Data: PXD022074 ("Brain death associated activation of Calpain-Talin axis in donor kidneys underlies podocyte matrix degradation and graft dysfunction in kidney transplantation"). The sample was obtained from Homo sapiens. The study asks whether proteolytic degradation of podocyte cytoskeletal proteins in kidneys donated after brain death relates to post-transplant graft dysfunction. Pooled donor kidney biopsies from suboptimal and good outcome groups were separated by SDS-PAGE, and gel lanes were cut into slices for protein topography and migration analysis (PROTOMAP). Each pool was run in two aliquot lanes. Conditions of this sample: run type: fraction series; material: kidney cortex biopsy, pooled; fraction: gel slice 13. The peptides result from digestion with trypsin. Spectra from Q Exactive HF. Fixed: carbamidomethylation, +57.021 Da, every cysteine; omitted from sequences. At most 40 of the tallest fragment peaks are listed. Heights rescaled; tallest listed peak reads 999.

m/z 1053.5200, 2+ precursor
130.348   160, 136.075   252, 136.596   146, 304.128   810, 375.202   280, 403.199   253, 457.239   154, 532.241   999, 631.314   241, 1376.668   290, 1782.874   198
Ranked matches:
1) [+26.0157]-GGYVEVVNMDAAVQQQMLK | 40%
2) none of these | 60%
Identified fragments:
y12 1376.668
b3 +[+26.0157]-GGY 304.128
b4 +V 403.199
b5 +E 532.241
b6 +V 631.314
a4 375.202
immonium Y 136.075